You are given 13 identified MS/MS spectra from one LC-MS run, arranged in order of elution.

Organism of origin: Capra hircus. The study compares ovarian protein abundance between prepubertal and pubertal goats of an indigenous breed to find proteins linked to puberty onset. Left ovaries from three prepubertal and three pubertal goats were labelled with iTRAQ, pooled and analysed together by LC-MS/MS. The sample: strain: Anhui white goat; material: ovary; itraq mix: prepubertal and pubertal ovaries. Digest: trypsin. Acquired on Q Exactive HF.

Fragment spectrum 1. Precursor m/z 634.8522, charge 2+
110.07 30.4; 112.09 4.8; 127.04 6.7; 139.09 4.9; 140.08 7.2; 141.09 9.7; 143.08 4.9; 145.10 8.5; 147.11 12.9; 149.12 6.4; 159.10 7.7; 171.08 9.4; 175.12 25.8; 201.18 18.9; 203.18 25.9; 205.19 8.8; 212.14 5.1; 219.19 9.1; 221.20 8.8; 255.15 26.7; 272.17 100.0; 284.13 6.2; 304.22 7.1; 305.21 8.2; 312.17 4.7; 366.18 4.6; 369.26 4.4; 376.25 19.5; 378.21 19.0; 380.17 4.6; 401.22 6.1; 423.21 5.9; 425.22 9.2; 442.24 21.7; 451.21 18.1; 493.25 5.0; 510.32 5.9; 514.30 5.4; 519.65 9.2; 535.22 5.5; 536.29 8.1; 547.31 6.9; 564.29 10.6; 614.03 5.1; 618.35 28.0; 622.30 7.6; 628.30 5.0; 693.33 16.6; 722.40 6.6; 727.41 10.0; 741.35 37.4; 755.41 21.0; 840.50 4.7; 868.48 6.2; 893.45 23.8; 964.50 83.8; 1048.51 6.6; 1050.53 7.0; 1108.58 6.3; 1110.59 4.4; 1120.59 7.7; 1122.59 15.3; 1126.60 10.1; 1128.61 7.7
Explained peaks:
- 175.12: y1+
- 272.17: y2+
- 401.22: y3+
- 514.30: y4+
- 722.40: y6+
- 893.45: y9+
- 376.25: b1+
- 547.31: b4+
- 618.35: b5+
- 755.41: b6+
- 378.21: b6++
- 868.48: b7+
- 255.15: y2-NH3+
- 727.41: a6+
- 110.07: immonium H
- 112.09: immonium R-NH3
Possible peptides:
  [iTRAQ8plex]-AGGGAHIEPR, confident, 99%
Calculated monoisotopic mass: 1267.6940 Da

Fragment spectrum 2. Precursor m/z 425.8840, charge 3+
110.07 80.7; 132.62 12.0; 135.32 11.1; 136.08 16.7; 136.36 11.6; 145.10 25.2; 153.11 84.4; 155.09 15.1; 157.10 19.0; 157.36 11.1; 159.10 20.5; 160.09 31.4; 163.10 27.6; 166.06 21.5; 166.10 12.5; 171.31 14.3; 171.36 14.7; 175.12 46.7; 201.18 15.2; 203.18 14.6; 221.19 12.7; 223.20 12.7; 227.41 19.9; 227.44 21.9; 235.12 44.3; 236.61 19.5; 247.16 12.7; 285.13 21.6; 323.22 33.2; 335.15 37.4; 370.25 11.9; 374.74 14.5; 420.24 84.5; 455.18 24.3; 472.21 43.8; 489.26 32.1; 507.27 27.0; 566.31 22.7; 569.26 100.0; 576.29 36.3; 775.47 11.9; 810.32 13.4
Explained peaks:
- 175.12: y1+
- 335.15: y2+
- 472.21: y3+
- 236.61: y3++
- 569.26: y4+
- 285.13: y4++
- 420.24: b1+
- 507.27: b2+
- 455.18: y3-NH3+
- 489.26: b2-H2O+
- 576.29: b3-H2O+
- 566.31: a3+
- 235.12: internal PH
- 110.07: immonium H
Possible peptides:
  [iTRAQ8plex]-DSSLPHC[Carbamidomethyl]R, confident, 99%
Calculated monoisotopic mass: 1274.6344 Da

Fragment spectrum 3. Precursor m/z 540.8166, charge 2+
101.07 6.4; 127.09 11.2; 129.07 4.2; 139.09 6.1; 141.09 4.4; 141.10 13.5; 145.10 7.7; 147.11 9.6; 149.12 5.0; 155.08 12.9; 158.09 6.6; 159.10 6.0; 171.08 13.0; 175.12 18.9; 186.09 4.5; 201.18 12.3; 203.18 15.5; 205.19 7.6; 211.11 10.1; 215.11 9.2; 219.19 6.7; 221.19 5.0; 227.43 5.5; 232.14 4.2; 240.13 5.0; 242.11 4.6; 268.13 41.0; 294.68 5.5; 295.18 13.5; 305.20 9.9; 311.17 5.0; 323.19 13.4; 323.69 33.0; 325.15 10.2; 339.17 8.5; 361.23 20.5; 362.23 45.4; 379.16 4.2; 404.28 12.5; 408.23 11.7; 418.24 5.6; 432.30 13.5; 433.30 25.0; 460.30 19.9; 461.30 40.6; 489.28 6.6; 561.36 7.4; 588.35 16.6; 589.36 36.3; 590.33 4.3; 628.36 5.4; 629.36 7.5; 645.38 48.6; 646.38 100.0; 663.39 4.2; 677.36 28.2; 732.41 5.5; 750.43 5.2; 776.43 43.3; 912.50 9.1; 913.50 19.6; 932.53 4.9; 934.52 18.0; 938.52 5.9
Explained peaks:
- 175.12: y1+
- 232.14: y2+
- 418.24: y4+
- 489.28: y5+
- 590.33: y6+
- 677.36: y7+
- 404.28: b1+
- 663.39: b4+
- 750.43: b5+
- 158.09: y1-NH3+
- 215.11: y2-NH3+
- 645.38: b4-H2O+
- 732.41: b5-H2O+
Possible peptides:
  [iTRAQ8plex]-VSTASVGR, confident, 99%
Calculated monoisotopic mass: 1079.6242 Da

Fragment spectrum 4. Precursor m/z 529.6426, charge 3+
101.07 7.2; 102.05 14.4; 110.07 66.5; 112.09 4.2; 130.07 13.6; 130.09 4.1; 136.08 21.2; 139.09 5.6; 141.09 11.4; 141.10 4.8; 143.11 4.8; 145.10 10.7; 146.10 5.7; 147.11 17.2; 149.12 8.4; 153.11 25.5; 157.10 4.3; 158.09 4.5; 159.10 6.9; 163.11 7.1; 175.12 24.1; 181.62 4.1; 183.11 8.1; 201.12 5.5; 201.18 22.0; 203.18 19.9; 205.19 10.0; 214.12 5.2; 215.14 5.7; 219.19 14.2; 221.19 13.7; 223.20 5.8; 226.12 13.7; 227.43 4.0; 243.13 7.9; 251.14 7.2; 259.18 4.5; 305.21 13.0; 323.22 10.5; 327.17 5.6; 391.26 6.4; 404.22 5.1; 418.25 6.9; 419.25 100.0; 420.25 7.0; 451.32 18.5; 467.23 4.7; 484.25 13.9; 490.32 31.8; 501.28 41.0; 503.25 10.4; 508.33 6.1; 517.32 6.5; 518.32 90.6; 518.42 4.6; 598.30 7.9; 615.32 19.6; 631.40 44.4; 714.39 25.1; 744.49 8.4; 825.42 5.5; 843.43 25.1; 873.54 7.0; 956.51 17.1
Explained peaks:
- 175.12: y1+
- 404.22: y3+
- 501.28: y4+
- 251.14: y4++
- 615.32: y5+
- 714.39: y6+
- 843.43: y7+
- 956.51: y8+
- 419.25: b1+
- 518.32: b2+
- 631.40: b3+
- 744.49: b4+
- 873.54: b5+
- 158.09: y1-NH3+
- 484.25: y4-NH3+
- 598.30: y5-NH3+
- 825.42: y7-H2O+
- 391.26: a1+
- 490.32: a2+
- 214.12: internal VN
- 215.14: internal IE-CO
- 226.12: internal PQ
- 243.13: internal IE
- 327.17: internal PQT
- 101.07: immonium Q
- 102.05: immonium E
- 112.09: immonium R-NH3
Possible peptides:
  [iTRAQ8plex]-NVLIEVNPQTR, confident, 99%
Calculated monoisotopic mass: 1585.9095 Da; Source protein: 18S rRNA (pseudouridine(1248)-N1)-methyltransferase (EMG1, A0A452DP97); Residues: 115-125; Species: Capra hircus

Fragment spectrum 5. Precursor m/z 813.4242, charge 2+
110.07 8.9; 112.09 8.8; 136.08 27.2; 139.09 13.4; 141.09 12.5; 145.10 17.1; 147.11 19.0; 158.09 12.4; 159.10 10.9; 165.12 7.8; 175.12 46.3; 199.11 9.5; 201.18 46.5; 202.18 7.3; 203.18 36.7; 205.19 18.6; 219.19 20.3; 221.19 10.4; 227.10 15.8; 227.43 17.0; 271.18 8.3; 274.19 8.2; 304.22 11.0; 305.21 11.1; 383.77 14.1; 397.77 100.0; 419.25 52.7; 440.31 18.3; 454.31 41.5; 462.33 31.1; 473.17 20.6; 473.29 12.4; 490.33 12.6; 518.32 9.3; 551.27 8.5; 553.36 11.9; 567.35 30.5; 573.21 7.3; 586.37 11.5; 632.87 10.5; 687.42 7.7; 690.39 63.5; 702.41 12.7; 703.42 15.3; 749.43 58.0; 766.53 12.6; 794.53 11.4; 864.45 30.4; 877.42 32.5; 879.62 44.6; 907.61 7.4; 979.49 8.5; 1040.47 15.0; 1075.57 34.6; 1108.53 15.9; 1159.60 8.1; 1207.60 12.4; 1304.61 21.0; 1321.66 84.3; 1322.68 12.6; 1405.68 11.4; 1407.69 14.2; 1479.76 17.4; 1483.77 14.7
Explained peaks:
- 175.12: y1+
- 473.29: y4+
- 586.37: y5+
- 749.43: y6+
- 864.45: y7+
- 979.49: y8+
- 1108.53: y9+
- 1207.60: y10+
- 419.25: b1+
- 518.32: b2+
- 877.42: b5+
- 1040.47: b6+
- 158.09: y1-NH3+
- 271.18: y2-NH3+
- 490.33: a2+
- 112.09: immonium R-NH3
- 136.08: immonium Y
Possible peptides:
  [iTRAQ8plex]-NVEDDYIANLR, confident, 99%
Calculated monoisotopic mass: 1624.8364 Da

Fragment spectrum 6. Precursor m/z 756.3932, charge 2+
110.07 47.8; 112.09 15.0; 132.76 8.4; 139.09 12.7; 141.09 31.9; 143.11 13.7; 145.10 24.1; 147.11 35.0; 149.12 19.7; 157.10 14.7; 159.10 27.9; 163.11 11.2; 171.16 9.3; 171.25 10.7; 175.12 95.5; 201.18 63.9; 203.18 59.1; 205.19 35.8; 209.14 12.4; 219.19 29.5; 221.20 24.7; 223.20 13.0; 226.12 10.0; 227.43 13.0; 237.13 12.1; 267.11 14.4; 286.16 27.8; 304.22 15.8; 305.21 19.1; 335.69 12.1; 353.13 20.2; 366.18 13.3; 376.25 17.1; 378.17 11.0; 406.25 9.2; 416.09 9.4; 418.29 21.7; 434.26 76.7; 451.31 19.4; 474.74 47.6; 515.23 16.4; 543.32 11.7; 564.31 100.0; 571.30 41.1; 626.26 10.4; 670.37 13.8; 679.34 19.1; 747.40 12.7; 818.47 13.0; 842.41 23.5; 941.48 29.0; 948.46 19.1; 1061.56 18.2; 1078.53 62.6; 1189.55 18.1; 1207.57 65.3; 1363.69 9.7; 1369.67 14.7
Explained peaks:
- 175.12: y1+
- 564.31: y4+
- 679.34: y5+
- 842.41: y6+
- 941.48: y7+
- 1078.53: y8+
- 434.26: b1+
- 571.30: b2+
- 948.46: b5+
- 474.74: b5++
- 1061.56: b6+
- 406.25: a1+
- 543.32: a2+
- 747.40: p-H2O++
- 209.14: internal HV-CO
- 237.13: internal HV
- 378.17: internal VYD
- 515.23: internal HVYD
- 110.07: immonium H
- 112.09: immonium R-NH3
Possible peptides:
  [iTRAQ8plex]-EHVYDLFER, confident, 99%
Calculated monoisotopic mass: 1510.7723 Da

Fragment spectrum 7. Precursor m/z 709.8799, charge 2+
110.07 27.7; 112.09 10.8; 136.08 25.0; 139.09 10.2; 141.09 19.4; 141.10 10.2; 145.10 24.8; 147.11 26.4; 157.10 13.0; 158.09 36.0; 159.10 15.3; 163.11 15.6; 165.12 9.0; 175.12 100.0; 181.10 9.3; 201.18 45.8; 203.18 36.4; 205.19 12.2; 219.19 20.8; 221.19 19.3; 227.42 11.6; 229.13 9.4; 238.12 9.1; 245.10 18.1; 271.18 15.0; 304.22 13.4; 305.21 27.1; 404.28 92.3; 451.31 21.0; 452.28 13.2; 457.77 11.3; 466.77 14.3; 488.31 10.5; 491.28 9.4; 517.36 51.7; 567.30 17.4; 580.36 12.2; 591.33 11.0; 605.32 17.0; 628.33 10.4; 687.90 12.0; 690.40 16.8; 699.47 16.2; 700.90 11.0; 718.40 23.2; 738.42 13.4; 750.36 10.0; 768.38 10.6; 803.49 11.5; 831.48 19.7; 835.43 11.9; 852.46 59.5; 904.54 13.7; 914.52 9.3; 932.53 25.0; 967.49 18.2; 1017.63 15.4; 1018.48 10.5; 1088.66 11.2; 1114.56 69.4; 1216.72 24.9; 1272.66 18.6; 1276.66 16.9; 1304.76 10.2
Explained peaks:
- 175.12: y1+
- 488.31: y4+
- 738.42: y6+
- 852.46: y7+
- 967.49: y8+
- 452.28: b1+
- 567.30: b2+
- 768.38: b4+
- 1018.48: b6+
- 158.09: y1-NH3+
- 271.18: y2-NH3+
- 835.43: y7-NH3+
- 750.36: b4-H2O+
- 1114.56: b7-NH3+
- 112.09: immonium R-NH3
- 136.08: immonium Y
Possible peptides:
  [iTRAQ8plex]-FDNSYSLLR, confident, 99%
Calculated monoisotopic mass: 1417.7508 Da

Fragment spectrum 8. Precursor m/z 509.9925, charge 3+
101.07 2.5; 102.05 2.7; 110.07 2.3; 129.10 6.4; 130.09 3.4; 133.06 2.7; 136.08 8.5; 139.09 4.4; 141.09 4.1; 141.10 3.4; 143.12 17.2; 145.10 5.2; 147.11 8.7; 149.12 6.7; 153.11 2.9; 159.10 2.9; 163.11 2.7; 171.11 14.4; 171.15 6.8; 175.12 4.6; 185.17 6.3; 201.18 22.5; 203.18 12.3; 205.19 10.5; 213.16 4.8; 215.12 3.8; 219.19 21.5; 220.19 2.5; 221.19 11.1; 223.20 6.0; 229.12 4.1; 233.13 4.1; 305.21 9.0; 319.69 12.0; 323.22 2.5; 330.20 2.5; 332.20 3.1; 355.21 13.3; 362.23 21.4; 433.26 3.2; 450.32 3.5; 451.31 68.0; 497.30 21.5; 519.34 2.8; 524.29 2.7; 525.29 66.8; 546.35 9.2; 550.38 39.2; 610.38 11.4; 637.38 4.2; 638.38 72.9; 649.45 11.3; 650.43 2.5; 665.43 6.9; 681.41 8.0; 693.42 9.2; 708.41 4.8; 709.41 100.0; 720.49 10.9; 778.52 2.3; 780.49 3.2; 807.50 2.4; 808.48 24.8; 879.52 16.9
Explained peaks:
- 451.31: y1+
- 550.38: y2+
- 649.45: y3+
- 720.49: y4+
- 362.23: b1+
- 525.29: b2+
- 638.38: b3+
- 709.41: b4+
- 808.48: b5+
- 879.52: b6+
- 497.30: a2+
- 610.38: a3+
- 780.49: a5+
- 143.12: internal AV-CO
- 171.11: internal AV
- 136.08: immonium Y
- 305.21: tag ion
Possible peptides:
  [iTRAQ8plex]-GYLAVAVVK[iTRAQ8plex], confident, 99%
Calculated monoisotopic mass: 1526.9646 Da

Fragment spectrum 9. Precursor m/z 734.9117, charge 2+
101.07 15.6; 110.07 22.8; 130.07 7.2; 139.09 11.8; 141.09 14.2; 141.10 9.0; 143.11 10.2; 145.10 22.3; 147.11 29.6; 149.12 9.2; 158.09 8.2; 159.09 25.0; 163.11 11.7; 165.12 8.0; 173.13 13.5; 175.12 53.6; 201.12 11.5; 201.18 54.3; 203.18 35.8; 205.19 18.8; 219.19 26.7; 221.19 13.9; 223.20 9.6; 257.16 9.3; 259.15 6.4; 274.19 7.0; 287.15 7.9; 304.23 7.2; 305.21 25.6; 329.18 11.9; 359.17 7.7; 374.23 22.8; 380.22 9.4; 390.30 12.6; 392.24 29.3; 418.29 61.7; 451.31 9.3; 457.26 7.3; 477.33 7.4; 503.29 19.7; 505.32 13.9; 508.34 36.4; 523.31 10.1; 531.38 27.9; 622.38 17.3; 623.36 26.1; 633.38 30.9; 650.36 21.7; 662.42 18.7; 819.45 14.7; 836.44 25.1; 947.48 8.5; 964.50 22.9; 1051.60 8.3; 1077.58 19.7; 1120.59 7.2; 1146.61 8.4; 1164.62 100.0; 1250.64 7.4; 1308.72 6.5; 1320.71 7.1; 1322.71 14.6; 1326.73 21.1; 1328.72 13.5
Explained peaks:
- 175.12: y1+
- 274.19: y2+
- 503.29: y5+
- 650.36: y6+
- 836.44: y7+
- 964.50: y8+
- 1077.58: y9+
- 392.24: b1+
- 505.32: b2+
- 633.38: b3+
- 158.09: y1-NH3+
- 257.16: y2-NH3+
- 947.48: y8-NH3+
- 477.33: a2+
- 329.18: internal GATV
- 101.07: immonium Q
- 159.09: immonium W
Possible peptides:
  [iTRAQ8plex]-SLQWFGATVR, confident, 99%
Calculated monoisotopic mass: 1467.8141 Da; Source protein: Integrin subunit alpha 5 (ITGA5, A0A8C2S177); Residues: 187-196; Species: Capra hircus

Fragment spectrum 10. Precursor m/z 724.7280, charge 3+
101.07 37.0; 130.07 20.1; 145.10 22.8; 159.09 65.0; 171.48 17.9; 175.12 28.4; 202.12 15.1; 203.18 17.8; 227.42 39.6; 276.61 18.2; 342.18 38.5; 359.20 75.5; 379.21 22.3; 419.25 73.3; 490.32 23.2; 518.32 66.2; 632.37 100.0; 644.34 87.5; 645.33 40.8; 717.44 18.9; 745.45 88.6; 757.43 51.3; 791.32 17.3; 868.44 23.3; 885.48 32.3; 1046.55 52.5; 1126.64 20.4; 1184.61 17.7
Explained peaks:
- 175.12: y1+
- 359.20: y3+
- 644.34: y6+
- 757.43: y7+
- 379.21: y7++
- 885.48: y8+
- 1126.64: y10+
- 419.25: b1+
- 518.32: b2+
- 632.37: b3+
- 745.45: b4+
- 1046.55: b6+
- 342.18: y3-NH3+
- 868.44: y8-NH3+
- 490.32: a2+
- 101.07: immonium Q
- 159.09: immonium W
Possible peptides:
  [iTRAQ8plex]-NVNLWDLQQLGVEPSR, confident, 99%
Calculated monoisotopic mass: 2171.1642 Da; Source protein: F-box/WD repeat-containing protein 9 (FBXW9, A0A452GB52); Residues: 196-211; Species: Capra hircus

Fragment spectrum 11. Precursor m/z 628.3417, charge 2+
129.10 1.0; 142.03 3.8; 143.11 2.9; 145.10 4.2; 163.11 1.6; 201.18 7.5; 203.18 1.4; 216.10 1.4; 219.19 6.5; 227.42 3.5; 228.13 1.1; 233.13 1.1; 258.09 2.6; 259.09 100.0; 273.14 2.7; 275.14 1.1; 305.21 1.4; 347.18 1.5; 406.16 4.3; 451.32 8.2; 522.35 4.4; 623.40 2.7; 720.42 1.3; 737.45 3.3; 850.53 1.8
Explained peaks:
- 451.32: y1+
- 522.35: y2+
- 259.09: b2+
- 305.21: tag ion
Possible peptides:
  [Acetyl]-TDAAVSFAK[iTRAQ8plex], fairly confident, 90%
Calculated monoisotopic mass: 1254.6763 Da

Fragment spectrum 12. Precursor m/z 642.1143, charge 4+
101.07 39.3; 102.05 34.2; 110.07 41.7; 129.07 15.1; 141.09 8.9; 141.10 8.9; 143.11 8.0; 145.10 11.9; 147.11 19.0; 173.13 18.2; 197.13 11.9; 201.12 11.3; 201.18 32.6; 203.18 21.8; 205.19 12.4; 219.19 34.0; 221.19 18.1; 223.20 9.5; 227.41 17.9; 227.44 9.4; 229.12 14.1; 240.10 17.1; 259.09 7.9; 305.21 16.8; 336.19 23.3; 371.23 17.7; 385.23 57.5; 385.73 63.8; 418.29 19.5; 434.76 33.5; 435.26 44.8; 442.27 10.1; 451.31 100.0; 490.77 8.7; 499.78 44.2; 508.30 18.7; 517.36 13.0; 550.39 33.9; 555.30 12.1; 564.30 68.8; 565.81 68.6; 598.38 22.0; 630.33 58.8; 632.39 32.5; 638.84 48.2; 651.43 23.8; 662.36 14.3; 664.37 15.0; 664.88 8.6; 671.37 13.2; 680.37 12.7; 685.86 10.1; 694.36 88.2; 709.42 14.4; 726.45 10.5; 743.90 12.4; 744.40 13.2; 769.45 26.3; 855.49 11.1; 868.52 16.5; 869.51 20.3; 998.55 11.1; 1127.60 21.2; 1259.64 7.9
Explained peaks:
- 451.31: y1+
- 550.39: y2+
- 651.43: y3+
- 418.29: b1+
- 517.36: b2+
- 632.39: b3+
- 769.45: b4+
- 385.23: b4++
- 868.52: b5+
- 434.76: b5++
- 508.30: b6++
- 565.81: b7++
- 1259.64: b8+
- 630.33: b8++
- 694.36: b9++
- 743.90: b10++
- 709.42: y10-H2O++
- 685.86: b9-NH3++
- 173.13: internal SL-CO
- 201.12: internal SL
- 229.12: internal ID
- 101.07: immonium Q
- 102.05: immonium E
- 110.07: immonium H
- 744.40: b10++ iso1
Possible peptides:
  [iTRAQ8plex]-LVDHVFDEQVIDSLTVK[iTRAQ8plex], confident, 99%
Calculated monoisotopic mass: 2564.4311 Da

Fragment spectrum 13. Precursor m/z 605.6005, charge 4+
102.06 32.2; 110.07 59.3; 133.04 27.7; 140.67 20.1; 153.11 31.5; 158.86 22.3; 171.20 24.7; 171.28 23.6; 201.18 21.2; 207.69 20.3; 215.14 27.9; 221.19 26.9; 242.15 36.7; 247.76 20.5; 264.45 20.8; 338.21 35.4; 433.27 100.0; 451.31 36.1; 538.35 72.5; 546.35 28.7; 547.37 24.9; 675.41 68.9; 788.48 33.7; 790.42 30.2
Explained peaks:
- 451.31: y1+
- 538.35: y2+
- 338.21: y3++
- 788.48: y4+
- 433.27: b1+
- 546.35: b2+
- 675.41: b3+
- 790.42: b4+
- 215.14: internal TL
- 102.06: immonium E
- 110.07: immonium H
- 133.04: immonium C(cam)
Possible peptides:
  [iTRAQ8plex]-QLEDC[Carbamidomethyl]LLLQTLLHSK[iTRAQ8plex], confident, 99%
Calculated monoisotopic mass: 2418.3766 Da